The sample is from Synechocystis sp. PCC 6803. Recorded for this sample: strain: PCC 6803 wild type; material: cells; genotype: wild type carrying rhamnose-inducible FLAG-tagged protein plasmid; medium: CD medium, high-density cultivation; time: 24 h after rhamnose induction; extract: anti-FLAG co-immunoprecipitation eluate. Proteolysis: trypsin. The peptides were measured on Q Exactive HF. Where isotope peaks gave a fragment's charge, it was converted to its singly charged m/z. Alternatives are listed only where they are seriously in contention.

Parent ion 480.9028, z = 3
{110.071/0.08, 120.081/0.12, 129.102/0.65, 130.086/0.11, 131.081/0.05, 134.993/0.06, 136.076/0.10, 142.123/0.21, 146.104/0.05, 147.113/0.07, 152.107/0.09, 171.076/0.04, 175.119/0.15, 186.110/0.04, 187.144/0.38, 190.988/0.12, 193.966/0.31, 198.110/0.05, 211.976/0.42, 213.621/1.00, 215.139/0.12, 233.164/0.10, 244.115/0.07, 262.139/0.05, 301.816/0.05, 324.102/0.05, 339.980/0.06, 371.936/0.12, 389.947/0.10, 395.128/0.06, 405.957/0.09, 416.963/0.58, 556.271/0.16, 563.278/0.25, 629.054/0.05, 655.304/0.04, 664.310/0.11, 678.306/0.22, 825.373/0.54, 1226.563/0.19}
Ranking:
#1 LTDGTKFDSSVDR, probability 99%
Elemental formula: C60H97N17O24 | Intensity explained: 32% | Bond coverage: 7 of 12 | Taxon: Synechocystis sp. | Observed mass: 1439.687 Da | Residues whose order the peaks leave open: G4-K6, S9-D12
Peak annotations:
{110.071/0.08 <?>, 120.081/0.12 <immonium F>, 129.102/0.65 <?>, 130.086/0.11 <?>, 131.081/0.05 <?>, 134.993/0.06 <?>, 136.076/0.10 <?>, 142.123/0.21 <?>, 146.104/0.05 <?>, 147.113/0.07 <?>, 152.107/0.09 <?>, 171.076/0.04 <?>, 175.119/0.15 <y1>, 186.110/0.04 <?>, 187.144/0.38 <a2>, 190.988/0.12 <?>, 193.966/0.31 <?>, 198.110/0.05 <?>, 211.976/0.42 <?>, 213.621/1.00 <?>, 215.139/0.12 <b2>, 233.164/0.10 <?>, 244.115/0.07 <?>, 262.139/0.05 <?>, 301.816/0.05 <?>, 324.102/0.05 <?>, 339.980/0.06 <?>, 371.936/0.12 <?>, 389.947/0.10 <?>, 395.128/0.06 <?>, 405.957/0.09 <?>, 416.963/0.58 <?>, 556.271/0.16 <y10^2>, 563.278/0.25 <y5>, 629.054/0.05 <?>, 655.304/0.04 <y12-18^2>, 664.310/0.11 <y12^2>, 678.306/0.22 <y6>, 825.373/0.54 <y7>, 1226.563/0.19 <y11>}